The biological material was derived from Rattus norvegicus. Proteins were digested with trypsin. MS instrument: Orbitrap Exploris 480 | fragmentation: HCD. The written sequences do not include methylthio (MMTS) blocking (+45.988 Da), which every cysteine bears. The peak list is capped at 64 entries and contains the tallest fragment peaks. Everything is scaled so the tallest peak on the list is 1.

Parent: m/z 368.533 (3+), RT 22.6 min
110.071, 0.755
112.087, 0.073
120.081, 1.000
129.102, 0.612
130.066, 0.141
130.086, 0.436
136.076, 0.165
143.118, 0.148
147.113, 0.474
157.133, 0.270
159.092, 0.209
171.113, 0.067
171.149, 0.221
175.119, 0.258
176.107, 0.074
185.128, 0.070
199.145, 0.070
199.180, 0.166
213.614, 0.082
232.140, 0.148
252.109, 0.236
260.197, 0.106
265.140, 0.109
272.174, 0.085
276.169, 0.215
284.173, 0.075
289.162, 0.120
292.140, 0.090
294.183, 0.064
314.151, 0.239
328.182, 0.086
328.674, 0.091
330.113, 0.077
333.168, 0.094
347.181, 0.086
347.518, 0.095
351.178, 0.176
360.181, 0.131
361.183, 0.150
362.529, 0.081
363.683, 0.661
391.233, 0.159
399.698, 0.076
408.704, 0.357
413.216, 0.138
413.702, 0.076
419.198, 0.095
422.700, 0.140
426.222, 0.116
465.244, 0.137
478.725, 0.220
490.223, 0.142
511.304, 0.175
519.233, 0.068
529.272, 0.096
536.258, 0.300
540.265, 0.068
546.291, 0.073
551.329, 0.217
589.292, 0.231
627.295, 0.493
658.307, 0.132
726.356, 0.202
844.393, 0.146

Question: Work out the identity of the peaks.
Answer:
mz,ion
112.09,immonium R-NH3
129.10,y1-H2O
130.09,y1-NH3
147.11,y1
159.09,immonium W
260.20,y2
265.14,b4 2+
362.53,precursor-H2O 3+
422.70,b6 2+
465.24,y7-H2O 2+
529.27,b4
844.39,b6

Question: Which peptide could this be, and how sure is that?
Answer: RKEDEWIK, 99%
Likely interfering peptide: FTEHVEEGR [z=3] - y1 175.12, y2 232.14, y3 361.18, y4 490.22, y5 589.29, y6 726.36